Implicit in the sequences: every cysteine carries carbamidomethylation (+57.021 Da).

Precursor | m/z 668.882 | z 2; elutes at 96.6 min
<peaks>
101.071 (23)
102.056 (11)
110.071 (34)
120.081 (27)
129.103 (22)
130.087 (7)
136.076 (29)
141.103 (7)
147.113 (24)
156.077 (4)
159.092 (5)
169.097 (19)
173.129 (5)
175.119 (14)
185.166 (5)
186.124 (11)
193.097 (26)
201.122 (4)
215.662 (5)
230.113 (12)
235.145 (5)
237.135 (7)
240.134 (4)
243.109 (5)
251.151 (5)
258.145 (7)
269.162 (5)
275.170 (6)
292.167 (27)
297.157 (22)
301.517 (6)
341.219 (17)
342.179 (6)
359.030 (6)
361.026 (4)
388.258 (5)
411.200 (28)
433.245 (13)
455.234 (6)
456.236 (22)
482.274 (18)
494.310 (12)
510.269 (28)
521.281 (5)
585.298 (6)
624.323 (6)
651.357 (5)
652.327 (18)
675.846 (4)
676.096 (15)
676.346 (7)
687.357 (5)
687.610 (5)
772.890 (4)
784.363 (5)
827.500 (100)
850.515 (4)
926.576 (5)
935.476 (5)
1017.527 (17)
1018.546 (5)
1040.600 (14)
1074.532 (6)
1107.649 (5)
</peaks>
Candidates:
  PAQNVPAASLLQK: very strong
Mods: none | Chemical formula: C59H101N17O18 | Theoretical neutral mass: 1335.7510 Da | Matched intensity: 43% | Backbone bonds with an ion: 7 of 12 | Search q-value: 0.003 | Species: Gallus gallus | Observed mass: 1335.749 Da | Residues whose order the peaks leave open: P1-A2, P6-L10
Peak annotations: 101.07 [immonium Q]; 129.10 [y1-H2O]; 130.09 [y1-NH3]; 141.10 [a2]; 147.11 [y1]; 169.10 [b2]; 230.11 [AAS internal]; 240.13 [PAA internal]; 258.15 [y2-NH3]; 269.16 [a3]; 275.17 [y2]; 297.16 [b3]; 342.18 [QNV internal]; 388.26 [y3]; 411.20 [b4]; 482.27 [a5]; 510.27 [b5]; 827.50 [y8]; 926.58 [y9]

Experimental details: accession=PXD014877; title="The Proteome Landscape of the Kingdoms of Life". Sample conditions: organism: Gallus gallus; fraction: high-pH fraction 7. Digestion enzyme: trypsin. How were the spectra acquired? On Q Exactive, using HCD.